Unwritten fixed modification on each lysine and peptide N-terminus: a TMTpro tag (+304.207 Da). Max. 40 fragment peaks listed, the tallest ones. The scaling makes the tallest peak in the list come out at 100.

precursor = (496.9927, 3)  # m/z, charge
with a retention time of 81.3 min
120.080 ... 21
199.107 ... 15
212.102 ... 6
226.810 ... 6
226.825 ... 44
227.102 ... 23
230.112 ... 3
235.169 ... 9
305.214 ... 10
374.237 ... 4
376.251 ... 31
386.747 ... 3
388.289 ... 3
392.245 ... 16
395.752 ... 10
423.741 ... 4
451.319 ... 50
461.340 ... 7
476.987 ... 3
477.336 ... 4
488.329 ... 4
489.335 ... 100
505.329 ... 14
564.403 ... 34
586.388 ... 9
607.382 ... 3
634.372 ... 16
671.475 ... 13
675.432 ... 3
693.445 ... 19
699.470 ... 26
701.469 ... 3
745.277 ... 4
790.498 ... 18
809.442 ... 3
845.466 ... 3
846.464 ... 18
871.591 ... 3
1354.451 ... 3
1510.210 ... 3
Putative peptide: ALPLPELK
Confidence in the match: very strong
Chemical formula: C58[13C]14H123N11[15N]4O17
Monoisotopic mass: 1487.9572 Da
Mass error: -0.7 ppm
Intensity explained: 65%
Measured neutral mass: 1487.956 Da
Residues whose order the peaks leave open: none
Labelled peaks: 451.319 (y1); 564.403 (y2); 693.445 (y3); 790.498 (y4); 395.752 (y4²⁺); 376.251 (b1); 489.335 (b2); 586.388 (b3); 699.470 (b4); 675.432 (y3-H2O); 386.747 (y4-H2O²⁺); 461.340 (a2); 671.475 (a4); 199.107 (internal PE-CO); 227.102 (internal PE); 305.214 (tag ion)

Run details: Digestion protease: trypsin. Note that the instrument was Orbitrap Fusion Lumos.